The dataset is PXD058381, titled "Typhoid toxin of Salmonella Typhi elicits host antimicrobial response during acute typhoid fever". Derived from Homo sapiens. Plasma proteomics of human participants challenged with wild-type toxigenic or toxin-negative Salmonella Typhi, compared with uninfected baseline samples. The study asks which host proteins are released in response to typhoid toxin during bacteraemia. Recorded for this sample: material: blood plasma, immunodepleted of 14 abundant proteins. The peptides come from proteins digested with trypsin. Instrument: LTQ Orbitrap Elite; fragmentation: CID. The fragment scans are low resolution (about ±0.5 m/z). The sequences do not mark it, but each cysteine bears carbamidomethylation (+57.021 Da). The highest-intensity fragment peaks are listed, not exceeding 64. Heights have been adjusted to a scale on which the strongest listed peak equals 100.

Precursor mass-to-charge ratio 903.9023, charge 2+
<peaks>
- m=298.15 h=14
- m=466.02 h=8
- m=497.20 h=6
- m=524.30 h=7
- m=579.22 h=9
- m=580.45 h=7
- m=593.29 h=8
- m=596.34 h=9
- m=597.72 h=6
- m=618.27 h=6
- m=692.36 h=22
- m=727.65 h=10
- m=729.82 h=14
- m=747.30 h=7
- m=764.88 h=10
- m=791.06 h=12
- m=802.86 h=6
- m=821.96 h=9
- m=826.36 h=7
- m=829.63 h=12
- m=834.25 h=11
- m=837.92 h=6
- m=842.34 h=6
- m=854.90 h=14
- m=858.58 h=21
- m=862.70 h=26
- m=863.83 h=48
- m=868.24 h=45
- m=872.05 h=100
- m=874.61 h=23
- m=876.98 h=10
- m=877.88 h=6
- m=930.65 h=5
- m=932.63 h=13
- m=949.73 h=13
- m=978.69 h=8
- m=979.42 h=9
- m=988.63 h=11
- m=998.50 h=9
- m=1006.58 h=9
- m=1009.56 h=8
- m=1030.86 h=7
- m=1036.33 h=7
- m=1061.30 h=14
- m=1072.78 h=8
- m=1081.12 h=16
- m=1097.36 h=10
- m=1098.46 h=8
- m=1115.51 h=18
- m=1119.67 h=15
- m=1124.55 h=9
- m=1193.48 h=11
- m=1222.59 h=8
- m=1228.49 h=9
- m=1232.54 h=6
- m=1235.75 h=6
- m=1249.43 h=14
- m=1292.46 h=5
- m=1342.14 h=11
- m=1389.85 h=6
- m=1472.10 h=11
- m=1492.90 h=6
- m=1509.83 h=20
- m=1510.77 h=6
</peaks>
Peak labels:
y5: 579.22
y6 +I: 692.36
y9 +GTV: 949.73
y10 +G: 1006.58
y14: 1509.83
b2 +CH: 298.15
b7: 858.58
b10 +GTV: 1115.51
b11 +I: 1228.49
y8-H2O: 874.61
y9-NH3: 932.63
y14-NH3: 1492.90
b9-H2O: 998.50
b10-H2O: 1097.36
y14 isotope: 1510.77
Plausible peptides:
1. CHTCQNGGTVILM[Oxidation]DGK, 90%
Modified residues: oxidation on M13
Formula: C71H119N23O26S3
Calculated mass: 1805.7859 Da
Error: +2.3 ppm
Backbone bonds with an ion: 5 of 15
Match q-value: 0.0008
From protein: Complement component C9 (C9, P02748)
Organism: Homo sapiens
Precursor neutral mass: 1805.790 Da
Residues the ladder does not order: C1-H2, T3-N6, G8-V10, L12-K16